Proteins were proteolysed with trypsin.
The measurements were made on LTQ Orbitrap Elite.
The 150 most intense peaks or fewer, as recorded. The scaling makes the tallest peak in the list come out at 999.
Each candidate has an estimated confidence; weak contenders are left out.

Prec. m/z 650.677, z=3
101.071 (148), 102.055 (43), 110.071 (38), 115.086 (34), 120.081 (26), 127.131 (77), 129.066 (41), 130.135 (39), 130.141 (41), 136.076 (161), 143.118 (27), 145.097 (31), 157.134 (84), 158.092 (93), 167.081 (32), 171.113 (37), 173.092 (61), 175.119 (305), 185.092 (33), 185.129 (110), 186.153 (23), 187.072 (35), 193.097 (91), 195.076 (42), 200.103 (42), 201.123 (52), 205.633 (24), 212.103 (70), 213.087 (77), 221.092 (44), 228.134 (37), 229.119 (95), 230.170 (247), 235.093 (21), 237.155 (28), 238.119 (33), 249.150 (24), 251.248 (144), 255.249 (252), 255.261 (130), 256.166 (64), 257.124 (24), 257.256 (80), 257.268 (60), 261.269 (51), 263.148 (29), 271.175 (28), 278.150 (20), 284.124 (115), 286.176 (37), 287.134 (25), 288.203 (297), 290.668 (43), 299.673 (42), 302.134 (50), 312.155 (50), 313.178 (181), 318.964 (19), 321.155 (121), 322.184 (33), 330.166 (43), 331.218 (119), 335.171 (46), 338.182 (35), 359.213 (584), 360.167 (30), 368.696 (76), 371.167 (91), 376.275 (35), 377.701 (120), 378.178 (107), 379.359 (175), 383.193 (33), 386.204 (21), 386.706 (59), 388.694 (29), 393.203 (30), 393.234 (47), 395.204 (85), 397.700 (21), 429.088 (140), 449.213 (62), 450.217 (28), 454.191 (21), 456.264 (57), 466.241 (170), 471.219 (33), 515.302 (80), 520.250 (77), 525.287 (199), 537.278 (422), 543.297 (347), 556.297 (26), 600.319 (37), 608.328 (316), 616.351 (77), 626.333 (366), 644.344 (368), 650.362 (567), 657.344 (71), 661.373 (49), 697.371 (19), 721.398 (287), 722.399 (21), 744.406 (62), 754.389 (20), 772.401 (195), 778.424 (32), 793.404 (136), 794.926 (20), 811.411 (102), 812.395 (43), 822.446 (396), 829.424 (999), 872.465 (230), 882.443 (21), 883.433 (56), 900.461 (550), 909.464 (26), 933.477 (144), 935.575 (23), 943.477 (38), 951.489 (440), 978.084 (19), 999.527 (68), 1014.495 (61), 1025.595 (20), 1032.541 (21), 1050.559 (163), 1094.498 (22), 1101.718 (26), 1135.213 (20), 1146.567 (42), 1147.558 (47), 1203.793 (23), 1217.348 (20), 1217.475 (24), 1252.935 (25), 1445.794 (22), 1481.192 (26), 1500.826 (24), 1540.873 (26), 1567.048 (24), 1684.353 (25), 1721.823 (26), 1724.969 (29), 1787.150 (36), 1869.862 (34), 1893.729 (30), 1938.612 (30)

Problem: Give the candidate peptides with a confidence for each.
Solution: [+229.1629]-EPSTQGAVETAIAAGYR (firm)

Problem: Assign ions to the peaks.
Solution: b_6 (829.424); b_1 (359.213); b_7 (900.461); y_9 (951.489); y_5 (537.278); y_8 (822.446); b_4 (644.344); b_4-H2O (626.333); b_3 (543.297); y_1 (175.119); y_7 (721.398); intact tag (230.170); a_7 (872.465); b_3-H2O (525.287); b_5 (772.401); y_4 (466.241); y_10 (1050.559); imm. Y (136.076); imm. Q (101.071); y_9-H2O (933.477); y_2-NH3 (321.155); a_1 (331.218); internal ETA-H2O (284.124); internal AI (185.129); y_3-NH3 (378.178); b_6-H2O (811.411); internal VE (229.119); y_1-NH3 (158.092); internal GY-CO (193.097); y_3 (395.204); internal AI-CO (157.134); a_3 (515.302); reporter ion (127.131); y_5-NH3 (520.250); a_4 (616.351); b_8 (999.527); internal AIA (256.166); a_5 (744.406); y_4-NH3 (449.213); internal TA (173.092); b_2 (456.264); b_7-NH3 (883.433); internal VE-CO (201.123); internal ETA (302.134); internal VET-H2O (312.155); internal GY (221.092); imm. E (102.055); b_6-NH3 (812.395); internal VET (330.166); internal AAG (200.103); reporter ion (130.141); internal GA (129.066); reporter ion (130.135); internal TAI (286.176); internal GAV (228.134); internal AV (171.113); y_2 (338.182); internal PS (185.092); internal PSTQG (471.219); internal PS-H2O (167.081); internal TA-CO (145.097); y_4-NH3 M+1 (450.217); internal AV-CO (143.118); internal TQG (287.134); internal QGA (257.124); b_7-H2O (882.443); y_10-H2O (1032.541); y_7 M+1 (722.399); b_5-H2O (754.389)

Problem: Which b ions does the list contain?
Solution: b1, b2, b3, b4, b5, b6, b7 and b8.

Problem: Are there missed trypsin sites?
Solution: No missed sites.

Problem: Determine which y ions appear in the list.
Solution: y1, y2, y3, y4, y5, y7, y8, y9 and y10.